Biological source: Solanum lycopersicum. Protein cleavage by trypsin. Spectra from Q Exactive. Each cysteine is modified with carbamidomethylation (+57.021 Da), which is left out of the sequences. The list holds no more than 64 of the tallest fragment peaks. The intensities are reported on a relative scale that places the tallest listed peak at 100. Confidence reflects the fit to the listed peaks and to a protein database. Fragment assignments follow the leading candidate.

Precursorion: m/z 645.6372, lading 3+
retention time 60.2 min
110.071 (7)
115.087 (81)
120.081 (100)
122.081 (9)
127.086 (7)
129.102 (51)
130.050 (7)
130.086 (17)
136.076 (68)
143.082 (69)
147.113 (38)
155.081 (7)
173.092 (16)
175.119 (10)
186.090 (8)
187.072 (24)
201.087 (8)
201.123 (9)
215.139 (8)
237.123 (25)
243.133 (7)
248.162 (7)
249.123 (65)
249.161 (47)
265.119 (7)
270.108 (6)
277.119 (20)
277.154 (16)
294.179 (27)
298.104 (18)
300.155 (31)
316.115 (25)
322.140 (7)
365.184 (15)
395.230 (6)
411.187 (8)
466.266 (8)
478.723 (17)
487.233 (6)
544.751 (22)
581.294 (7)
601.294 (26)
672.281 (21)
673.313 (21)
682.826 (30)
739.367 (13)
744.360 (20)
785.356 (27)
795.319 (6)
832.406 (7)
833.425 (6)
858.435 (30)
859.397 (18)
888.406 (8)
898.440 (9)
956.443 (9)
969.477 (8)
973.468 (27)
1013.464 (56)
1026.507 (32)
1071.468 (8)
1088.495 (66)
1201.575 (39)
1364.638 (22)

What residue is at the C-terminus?
K = lysine.

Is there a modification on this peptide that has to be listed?
No, nothing to report.

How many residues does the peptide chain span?
The peptide is 17 residues long.

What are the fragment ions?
{"imm(F)": 120.08, "a2": 115.09, "b2": 143.08, "imm(Y)": 136.08, "y9": 1088.50, "int. EF-CO": 249.12, "y1-H2O": 129.10, "y10": 1201.58, "y1": 147.11, "int. GEL": 300.16, "y7": 858.44, "y11^2+": 682.83, "y2": 294.18, "y8": 973.47, "y10^2+": 601.29, "int. EGE": 316.12, "int. EG": 187.07, "y11": 1364.64, "y9^2+": 544.75, "y5": 673.31, "int. EF": 277.12, "int. EGE-H2O": 298.10, "y8-NH3^2+": 478.72, "y1-NH3": 130.09, "y2-NH3": 277.15, "int. AE-CO": 173.09, "y12^2+": 739.37, "y8-NH3": 956.44, "int. AE": 201.09, "y9-NH3": 1071.47, "y15-NH3^2+": 888.41, "int. EL-CO": 215.14, "int. EL": 243.13, "y14^2+": 832.41, "y8^2+": 487.23}

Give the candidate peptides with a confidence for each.
AAEGELYIDDGKSYEFK 0.99

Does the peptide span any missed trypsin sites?
The number of missed sites is 1: after K12.

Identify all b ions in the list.
b2.

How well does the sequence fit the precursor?
Taking 645.6388 as the calculated m/z, the error equals -2.5 ppm.

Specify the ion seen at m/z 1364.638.
You are looking at y11 at m/z 1364.638, which corresponds to the last 11 residues (YIDDGKSYEFK), charge 1+.